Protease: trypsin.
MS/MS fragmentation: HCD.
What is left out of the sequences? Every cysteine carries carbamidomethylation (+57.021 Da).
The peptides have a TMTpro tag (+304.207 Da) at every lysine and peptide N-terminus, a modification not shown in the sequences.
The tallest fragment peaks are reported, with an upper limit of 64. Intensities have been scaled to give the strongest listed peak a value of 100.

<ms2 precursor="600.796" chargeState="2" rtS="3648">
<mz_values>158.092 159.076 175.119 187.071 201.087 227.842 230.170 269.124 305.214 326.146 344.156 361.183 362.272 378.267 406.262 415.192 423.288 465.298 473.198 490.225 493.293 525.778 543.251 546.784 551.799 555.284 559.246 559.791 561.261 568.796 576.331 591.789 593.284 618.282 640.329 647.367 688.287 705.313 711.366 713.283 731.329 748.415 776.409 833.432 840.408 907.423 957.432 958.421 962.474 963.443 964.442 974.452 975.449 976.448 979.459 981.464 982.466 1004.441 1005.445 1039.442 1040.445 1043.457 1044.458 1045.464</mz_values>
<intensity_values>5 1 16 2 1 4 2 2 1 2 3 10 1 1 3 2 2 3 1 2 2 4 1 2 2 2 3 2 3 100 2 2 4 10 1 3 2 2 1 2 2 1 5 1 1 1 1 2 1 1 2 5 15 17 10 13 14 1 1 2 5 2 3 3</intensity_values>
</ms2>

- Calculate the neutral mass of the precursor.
  By the relation M = (m/z − 1.00728) × 2, M is 1199.577 Da.

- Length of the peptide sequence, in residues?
  The peptide has 8 residues.

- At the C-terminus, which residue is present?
  R, arginine.

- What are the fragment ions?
  m/z 175.119: y1 +R
m/z 361.183: y3 +GE
m/z 490.225: y4 +E
m/z 561.261: y5 +A
m/z 406.262: b1 +T
m/z 493.293: b2 +S
m/z 640.329: b3 +M(ox)
m/z 711.366: b4 +A
m/z 840.408: b5 +E
m/z 158.092: y1-NH3
m/z 344.156: y3-NH3
m/z 473.198: y4-NH3
m/z 543.251: y5-H2O
m/z 731.329: y7-CH4SO
m/z 576.331: b3-CH4SO
m/z 647.367: b4-CH4SO
m/z 776.409: b5-CH4SO
m/z 833.432: b6-CH4SO
m/z 962.474: b7-CH4SO
m/z 378.267: a1
m/z 465.298: a2
m/z 568.796: p-CH4SO++
m/z 591.789: p-H2O++
m/z 305.214: cleaved tag

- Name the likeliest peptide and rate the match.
  TSM(ox)AEGER (prob. 99%)

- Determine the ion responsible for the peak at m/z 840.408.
  The signal at m/z 840.408 corresponds to b5, namely the first 5 residues (TSMAE), charge 1+.

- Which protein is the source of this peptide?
  DNA-directed RNA polymerases I and III subunit RPAC2 (POLR1D, P0DPB6), residues 16 to 23.

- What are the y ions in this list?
  y1, y3, y4 and y5.